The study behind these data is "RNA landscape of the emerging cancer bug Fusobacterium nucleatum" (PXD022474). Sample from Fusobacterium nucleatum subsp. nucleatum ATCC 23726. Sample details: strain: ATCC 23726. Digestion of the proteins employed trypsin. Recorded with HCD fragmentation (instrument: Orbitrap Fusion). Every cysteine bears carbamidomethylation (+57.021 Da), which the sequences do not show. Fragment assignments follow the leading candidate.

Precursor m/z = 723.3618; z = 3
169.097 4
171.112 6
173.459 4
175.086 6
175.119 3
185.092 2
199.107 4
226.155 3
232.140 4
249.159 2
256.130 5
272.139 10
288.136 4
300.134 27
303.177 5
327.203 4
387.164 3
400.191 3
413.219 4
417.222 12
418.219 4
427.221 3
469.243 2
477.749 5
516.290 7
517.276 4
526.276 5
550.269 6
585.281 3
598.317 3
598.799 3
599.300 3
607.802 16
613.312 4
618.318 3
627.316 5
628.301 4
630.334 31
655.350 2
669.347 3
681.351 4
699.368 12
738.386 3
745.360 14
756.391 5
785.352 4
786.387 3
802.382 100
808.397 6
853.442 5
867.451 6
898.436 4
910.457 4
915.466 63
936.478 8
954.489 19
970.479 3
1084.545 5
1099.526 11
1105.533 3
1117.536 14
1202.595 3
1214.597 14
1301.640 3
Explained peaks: 175.119 [y1]; 232.140 [y2]; 303.177 [y3]; 417.222 [y4]; 516.290 [y5]; 630.334 [y6]; 745.360 [y7]; 802.382 [y8]; 915.466 [y9]; 1117.536 [y10]; 1214.597 [y11]; 607.802 [y11++]; 1301.640 [y12]; 199.107 [b2]; 327.203 [b3]; 699.368 [b6]; 867.451 [b8]; 954.489 [b9]; 477.749 [b9++]; 526.276 [b10++]; 627.316 [b11++]; 400.191 [y4-NH3]; 613.312 [y6-NH3]; 785.352 [y8-NH3]; 898.436 [y9-NH3]; 1099.526 [y10-H2O]; 550.269 [y10-H2O++]; 598.799 [y11-H2O++]; 681.351 [b6-H2O]; 936.478 [b9-H2O]; 517.276 [b10-H2O++]; 171.112 [a2]; 1084.545 [precursor++]; 169.097 [int(PA)]; 185.092 [int(SP)]; 226.155 [int(PK)]; 256.130 [int(PAS)]; 272.139 [int(PW(ox)-CO)]; 300.134 [int(PW(ox))]; 387.164 [int(SPW(ox))]; 413.219 [int(PW(ox)L)]; 598.317 [int(PKKED)]; 599.300 [y11-H2O++ iso1]
Proposed peptide: TPKKEDPASPW(ox)LGDNVNAGR (90%)
Molecular formula: C93H146N28O32
Calculated monoisotopic mass: 2167.0658 Da
Bond coverage: 15 of 19
Source protein: Major outer membrane protein (HMPREF0397_1003, D5RCR8)
Position in protein: 74-93
Protein's organism: Fusobacterium nucleatum
Measured neutral mass: 2167.064 Da
Stretches of unproven order: T1-P2, K4-D6, P7-A8